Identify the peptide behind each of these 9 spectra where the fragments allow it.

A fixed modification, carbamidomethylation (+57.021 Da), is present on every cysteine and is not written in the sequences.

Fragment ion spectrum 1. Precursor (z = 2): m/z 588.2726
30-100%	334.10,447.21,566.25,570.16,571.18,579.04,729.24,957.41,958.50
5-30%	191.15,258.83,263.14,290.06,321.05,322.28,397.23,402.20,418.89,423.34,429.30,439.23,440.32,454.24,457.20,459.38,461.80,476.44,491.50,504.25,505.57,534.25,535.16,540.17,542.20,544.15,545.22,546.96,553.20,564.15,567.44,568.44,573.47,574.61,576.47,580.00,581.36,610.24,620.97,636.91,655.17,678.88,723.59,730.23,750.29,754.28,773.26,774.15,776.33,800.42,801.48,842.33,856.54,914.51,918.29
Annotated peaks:
* 579.04 = p-H2O++
* 729.24 = y5
* 957.41 = y7
* 566.25 = y4
* 334.10 = b3
* 958.50 = y7 iso1
* 447.21 = b4
* 842.33 = y6
* 610.24 = b5
* 730.23 = y5 iso1
* 567.44 = y4 iso1
* 191.15 = a2
* 322.28 = y2
* 429.30 = b4-H2O
Sequence: AFDLYDEFR
Reliability: very high, 99%
Other contenders: nothing close
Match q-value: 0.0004; Neutral mass: 1174.531 Da; Residues whose order the peaks leave open: A1-F2, D6-E7, F8-R9

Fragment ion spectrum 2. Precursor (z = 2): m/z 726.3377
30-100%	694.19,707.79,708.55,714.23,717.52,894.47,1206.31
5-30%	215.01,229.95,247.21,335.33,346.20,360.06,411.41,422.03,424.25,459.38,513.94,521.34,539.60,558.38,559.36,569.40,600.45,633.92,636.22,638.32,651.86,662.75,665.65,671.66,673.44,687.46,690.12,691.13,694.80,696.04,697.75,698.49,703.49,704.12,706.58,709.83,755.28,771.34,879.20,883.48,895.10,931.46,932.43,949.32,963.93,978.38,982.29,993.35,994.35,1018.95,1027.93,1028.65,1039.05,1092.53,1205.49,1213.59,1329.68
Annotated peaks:
* 717.52 = p-H2O++
* 894.47 = y8
* 1205.49 = y11
* 993.35 = y9
* 1092.53 = y10
* 994.35 = y9 iso1
* 521.34 = y5
* 673.44 = b6
* 459.38 = b4
* 247.21 = b2
* 558.38 = b5
* 931.46 = b8
* 360.06 = b3
Sequence: VM[Oxidation]IVVDEEGDSSR
Reliability: very high, 99%
Other contenders: nothing close
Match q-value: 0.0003; Protein: Enoyl reductase (ER) domain-containing protein (KP509_13G080600, A0A8T2TJB5); Location: 332-344; Neutral mass: 1450.661 Da; Residues whose order the peaks leave open: V1-M2, G9-R13

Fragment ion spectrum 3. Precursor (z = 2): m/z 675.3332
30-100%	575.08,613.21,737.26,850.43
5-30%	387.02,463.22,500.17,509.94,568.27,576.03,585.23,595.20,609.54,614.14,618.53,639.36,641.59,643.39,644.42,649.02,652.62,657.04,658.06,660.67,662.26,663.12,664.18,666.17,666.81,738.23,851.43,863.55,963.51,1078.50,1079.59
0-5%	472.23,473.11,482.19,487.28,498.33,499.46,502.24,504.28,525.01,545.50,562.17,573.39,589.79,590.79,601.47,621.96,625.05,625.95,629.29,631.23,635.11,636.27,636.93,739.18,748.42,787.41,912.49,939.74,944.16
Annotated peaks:
* 737.26 = y7
* 613.21 = b6
* 850.43 = y8
* 738.23 = y7 iso1
* 666.17 = p-H2O++
* 1078.50 = y10
* 614.14 = b6 iso1
* 500.17 = b5
* 851.43 = y8 iso1
* 595.20 = b6-H2O
* 1079.59 = y10 iso1
* 963.51 = y9
* 585.23 = a6
* 387.02 = b4
* 912.49 = b9
* 472.23 = a5
Sequence: DGVDLLPSDAYGK
Reliability: very high, 99%
Other contenders: nothing close
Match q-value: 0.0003; Protein: glutathione transferase (KP509_30G006900, A0A8T2QZS6); Location: 82-94; Neutral mass: 1348.652 Da; Residues whose order the peaks leave open: D1-V3, P7-D9, A10-K13

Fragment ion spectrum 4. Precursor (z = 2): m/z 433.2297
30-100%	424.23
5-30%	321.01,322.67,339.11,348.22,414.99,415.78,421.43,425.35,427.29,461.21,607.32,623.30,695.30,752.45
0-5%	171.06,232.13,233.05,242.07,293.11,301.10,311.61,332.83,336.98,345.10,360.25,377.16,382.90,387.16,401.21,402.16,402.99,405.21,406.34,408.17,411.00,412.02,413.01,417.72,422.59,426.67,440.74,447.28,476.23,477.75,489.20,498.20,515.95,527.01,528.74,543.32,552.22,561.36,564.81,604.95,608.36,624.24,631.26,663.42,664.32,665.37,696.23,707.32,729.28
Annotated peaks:
* 424.23 = p-H2O++
* 339.11 = y6-H2O++
* 461.21 = y4
* 695.30 = y6
* 752.45 = y7
* 696.23 = y6 iso1
* 232.13 = y2
* 387.16 = b4-H2O
Sequence: LGSFTQGR
Reliability: very high, 99%
Other contenders: nothing close
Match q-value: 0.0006; Neutral mass: 864.445 Da; Residues whose order the peaks leave open: S3-F4, T5-Q6, G7-R8

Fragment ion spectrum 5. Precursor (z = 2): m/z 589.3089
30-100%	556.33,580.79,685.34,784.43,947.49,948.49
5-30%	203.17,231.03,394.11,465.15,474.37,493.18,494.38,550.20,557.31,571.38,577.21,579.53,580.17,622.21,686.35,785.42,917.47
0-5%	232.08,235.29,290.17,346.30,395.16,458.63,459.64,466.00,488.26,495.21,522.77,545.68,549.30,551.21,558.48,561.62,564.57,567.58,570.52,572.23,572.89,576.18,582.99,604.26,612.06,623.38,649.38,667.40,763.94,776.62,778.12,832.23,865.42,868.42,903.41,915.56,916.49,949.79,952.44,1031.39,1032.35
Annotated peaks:
* 947.49 = y8
* 685.34 = y6
* 948.49 = y8 iso1
* 556.33 = y5
* 784.43 = y7
* 474.37 = y8++
* 231.03 = b2
* 394.11 = b3
* 493.18 = b4
* 686.35 = y6 iso1
* 785.42 = y7 iso1
* 622.21 = b5
* 203.17 = a2
* 580.17 = p-H2O++
* 557.31 = y5 iso1
* 465.15 = a4
* 623.38 = b5 iso1
* 395.16 = b3 iso1
* 667.40 = y6-H2O
* 604.26 = b5-H2O
* 1031.39 = b9
* 346.30 = y3
* 903.41 = b8
* 1032.35 = b9 iso1
Sequence: TEYVEPLAQK
Reliability: very high, 99%
Other contenders: nothing close
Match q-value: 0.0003; Protein: Uncharacterized protein (KP509_34G055000, A0A8T2QK62); Neutral mass: 1176.603 Da; Residues whose order the peaks leave open: T1-E2, P6-L7

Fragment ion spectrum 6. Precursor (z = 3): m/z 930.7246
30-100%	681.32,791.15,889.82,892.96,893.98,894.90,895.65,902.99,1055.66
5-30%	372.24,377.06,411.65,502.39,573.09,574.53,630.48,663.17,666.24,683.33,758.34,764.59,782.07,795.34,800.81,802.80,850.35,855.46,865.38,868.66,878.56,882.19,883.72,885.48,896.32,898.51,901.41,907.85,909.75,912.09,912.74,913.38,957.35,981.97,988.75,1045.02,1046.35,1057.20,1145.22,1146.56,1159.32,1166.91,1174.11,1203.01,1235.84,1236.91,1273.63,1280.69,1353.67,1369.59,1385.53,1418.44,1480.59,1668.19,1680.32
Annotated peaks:
* 1055.66 = y22++
* 893.98 = y18++
* 681.32 = b8
* 663.17 = b8-H2O
* 885.48 = y18-H2O++
* 758.34 = y9
* 630.48 = y8
* 1166.91 = b25++
* 573.09 = y7
* 372.24 = y4
Sequence: M[Oxidation]YGGGAGAPPGAYDADEDSYAQGGGSAGPK
Reliability: low, 60%
Other contenders: nothing close
Neutral mass: 2789.152 Da

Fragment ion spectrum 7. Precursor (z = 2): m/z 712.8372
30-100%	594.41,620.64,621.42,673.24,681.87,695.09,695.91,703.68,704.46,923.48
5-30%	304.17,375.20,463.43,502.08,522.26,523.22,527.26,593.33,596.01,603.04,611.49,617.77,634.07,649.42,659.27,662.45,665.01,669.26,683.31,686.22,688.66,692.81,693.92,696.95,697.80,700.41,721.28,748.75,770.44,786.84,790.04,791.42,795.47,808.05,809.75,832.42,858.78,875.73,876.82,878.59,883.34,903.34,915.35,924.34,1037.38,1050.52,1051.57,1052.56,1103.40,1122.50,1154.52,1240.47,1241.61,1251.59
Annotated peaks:
* 703.68 = p-H2O++
* 620.64 = y11++
* 923.48 = y8
* 1240.47 = y11
* 375.20 = y3
* 686.22 = b7-H2O
* 522.26 = y4
* 1052.56 = y9
* 903.34 = b9
* 1050.52 = b10
* 593.33 = y5
* 832.42 = b8
* 502.08 = b5
* 304.17 = y2
* 1241.61 = y11 iso1
* 721.28 = y6
* 924.34 = y8 iso1
Sequence: AISTEDSQAFAER
Reliability: very high, 99%
Other contenders: nothing close
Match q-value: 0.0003; Protein: Uncharacterized protein (KP509_20G067000, A0A8T2SG31); Location: 134-146; Neutral mass: 1423.660 Da; Residues whose order the peaks leave open: A1-I2, S3-T4, D6-S7, E12-R13

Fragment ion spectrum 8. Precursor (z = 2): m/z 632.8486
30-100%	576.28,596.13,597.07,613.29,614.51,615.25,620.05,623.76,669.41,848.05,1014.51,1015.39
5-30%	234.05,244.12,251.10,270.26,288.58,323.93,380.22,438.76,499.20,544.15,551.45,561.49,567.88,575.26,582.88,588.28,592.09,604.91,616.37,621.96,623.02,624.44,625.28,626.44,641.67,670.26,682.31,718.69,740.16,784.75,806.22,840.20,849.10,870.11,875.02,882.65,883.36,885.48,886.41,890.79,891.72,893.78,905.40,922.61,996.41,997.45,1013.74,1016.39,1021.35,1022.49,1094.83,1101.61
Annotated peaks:
* 576.28 = y10++
* 669.41 = y6
* 596.13 = b5
* 1014.51 = y9
* 1015.39 = y9 iso1
* 623.76 = p-H2O++
* 670.26 = y6 iso1
* 885.48 = y8
* 251.10 = b2
* 1021.35 = b9
* 380.22 = b3
* 806.22 = b7
* 1101.61 = b10-NH3
* 244.12 = y2
* 886.41 = y8 iso1
* 1022.49 = b9 iso1
Sequence: LHETDPLSKPK
Reliability: very high, 99%
Other contenders: nothing close
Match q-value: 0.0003; Neutral mass: 1263.683 Da; Residues whose order the peaks leave open: T4-D5, P6-L7, S8-K9, P10-K11

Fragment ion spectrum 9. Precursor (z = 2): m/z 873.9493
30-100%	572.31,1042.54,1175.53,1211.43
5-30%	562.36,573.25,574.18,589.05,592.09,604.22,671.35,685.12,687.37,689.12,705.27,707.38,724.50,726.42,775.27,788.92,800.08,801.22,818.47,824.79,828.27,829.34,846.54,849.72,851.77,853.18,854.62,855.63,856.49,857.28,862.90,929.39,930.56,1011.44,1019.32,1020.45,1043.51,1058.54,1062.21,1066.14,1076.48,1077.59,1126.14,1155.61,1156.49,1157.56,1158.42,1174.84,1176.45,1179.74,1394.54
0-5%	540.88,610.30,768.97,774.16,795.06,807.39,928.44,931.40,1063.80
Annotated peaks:
* 572.31 = y5
* 1175.53 = b10
* 1042.54 = y9
* 929.39 = y8 or b8-H2O
* 1176.45 = b10 iso1
* 1043.51 = y9 iso1
* 1076.48 = b9
* 671.35 = y6
* 705.27 = b6
* 818.47 = b7
* 573.25 = y5 iso1
* 1077.59 = b9 iso1
* 1155.61 = y10
* 1156.49 = y10 iso1
* 592.09 = b5
* 1058.54 = b9-H2O
* 687.37 = b6-H2O
Sequence: TEFDVIIEEVPTAQR
Reliability: very high, 99%
Other contenders: nothing close
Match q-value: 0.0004; Neutral mass: 1745.884 Da; Residues whose order the peaks leave open: T1-V5, P11-R15

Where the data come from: Species sampled: Ceratopteris richardii. Protein digestion was performed with trypsin. Instrument used: Orbitrap Fusion. MS2 resolution: low (0.5 m/z tolerance).